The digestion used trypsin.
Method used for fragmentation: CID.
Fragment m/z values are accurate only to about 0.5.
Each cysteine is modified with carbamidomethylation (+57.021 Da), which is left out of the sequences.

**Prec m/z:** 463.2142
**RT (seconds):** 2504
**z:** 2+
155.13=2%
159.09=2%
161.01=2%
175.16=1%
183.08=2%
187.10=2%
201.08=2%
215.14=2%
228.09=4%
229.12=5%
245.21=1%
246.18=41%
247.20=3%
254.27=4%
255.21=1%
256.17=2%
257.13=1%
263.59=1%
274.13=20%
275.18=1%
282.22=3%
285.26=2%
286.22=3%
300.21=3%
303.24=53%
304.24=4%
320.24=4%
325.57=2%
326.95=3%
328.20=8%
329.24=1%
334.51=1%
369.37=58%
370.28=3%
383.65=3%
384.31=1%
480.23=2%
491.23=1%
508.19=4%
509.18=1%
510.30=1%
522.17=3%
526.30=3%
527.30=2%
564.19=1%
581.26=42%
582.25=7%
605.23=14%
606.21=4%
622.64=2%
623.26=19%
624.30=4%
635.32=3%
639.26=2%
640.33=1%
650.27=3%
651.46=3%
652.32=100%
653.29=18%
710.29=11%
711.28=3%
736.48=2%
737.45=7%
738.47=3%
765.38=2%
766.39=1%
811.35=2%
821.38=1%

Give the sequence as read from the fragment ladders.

For the precursor at m/z 463.2142 in charge state 2+, the neutral mass is 924.414 Da.

Stepping through the y ions from the C-terminus, beginning from water plus a proton (19.018):
y2 303.24: +284.22 = a gap that could be F + H, or H + M(+15.99), or K/Q + R
y4 581.26: +278.02 = a gap that could be D + Y, or F + M, or M + M(+15.99)
y5 652.32: +71.06 = A
y6 765.38: +113.06 = L/I
From the last y ion to the whole peptide (MH+): 160.04 = C(+57.02)

b series | from N-terminus | start H+ (1.007):
b2 274.13: +273.12 = a gap that could be C(+57.02) + L/I, or S + W
b4 508.19: +234.06 = a gap that could be A + Y, or F + S, or H + P, or M(+15.99) + S
b5 623.26: +115.07 = D
Gap from the last b ion to MH+ - H2O: 284.15 = a gap that could be F + H, or H + M(+15.99), or K/Q + R

From b 508.19, y 581.26 and the neutral mass: 163.02 = Y

The steps fix CLAYD[gap 284.22], where a mass stands for residues that they leave open. Leu and Ile weigh the same, so both are written L.

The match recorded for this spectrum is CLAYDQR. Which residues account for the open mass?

QR accounts for the 284.22 gap (calc. 284.160).
Total: 924.412 Da calculated, 924.414 Da from the precursor.

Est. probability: 0.99
Peaks accounted for:
y5	652.32
y2	303.24
y4	581.26
a2	246.18
b2	274.13
b5	623.26
y5 M+1	653.29
b5-H2O	605.23
y4 M+1	582.25
b5 M+1	624.30
b4	508.19
b5-H2O M+1	606.21
y5-NH3	635.32
y2-NH3	286.22
y6	765.38
y6 M+1	766.39
b4 M+1	509.18